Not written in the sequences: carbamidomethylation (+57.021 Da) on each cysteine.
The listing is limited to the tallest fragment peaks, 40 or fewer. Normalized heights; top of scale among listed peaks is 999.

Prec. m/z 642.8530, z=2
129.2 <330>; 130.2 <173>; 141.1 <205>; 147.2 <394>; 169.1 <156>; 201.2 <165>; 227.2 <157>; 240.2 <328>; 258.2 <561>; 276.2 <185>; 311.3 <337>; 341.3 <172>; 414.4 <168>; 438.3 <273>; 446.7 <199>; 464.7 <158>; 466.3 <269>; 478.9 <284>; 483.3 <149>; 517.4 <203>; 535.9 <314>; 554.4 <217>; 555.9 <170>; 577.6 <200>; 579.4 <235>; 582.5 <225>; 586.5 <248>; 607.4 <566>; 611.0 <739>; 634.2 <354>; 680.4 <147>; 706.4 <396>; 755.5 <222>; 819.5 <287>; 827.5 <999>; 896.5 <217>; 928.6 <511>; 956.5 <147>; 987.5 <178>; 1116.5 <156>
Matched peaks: y1+ (147.2); y2+ (276.2); y5+ (607.4); y6+ (706.4); y7+ (819.5); y8+ (956.5); y8++ (478.9); y9++ (535.9); y10++ (586.5); b4+ (466.3); b5+ (579.4); b8+ (896.5); y1-H2O+ (129.2); y2-H2O+ (258.2); b3-H2O+ (311.3); a4+ (438.3); prec-H2O++ (634.2)
Rank 1: ITNHLVAM[+15.9949]IEK
ID confidence: near certain, 99%
Molecular formula: C56H97N15O17S; Calculated monoisotopic mass: 1283.6908 Da; Precursor error: +0.5 ppm; Explained intensity: 47%; Bonds covered: 9 of 10; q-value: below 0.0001; Observed mass: 1283.691 Da; Residues whose order the peaks leave open: A7-M8

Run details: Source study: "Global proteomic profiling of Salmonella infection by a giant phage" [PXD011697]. The sample is from Salmonella phage SPN3US. Sample conditions: material: cells; medium: M9CA medium with glucose. Proteins were digested with trypsin. Acquisition was done on Orbitrap Fusion Lumos. Low-resolution MS/MS; allow 0.5 m/z on fragment masses.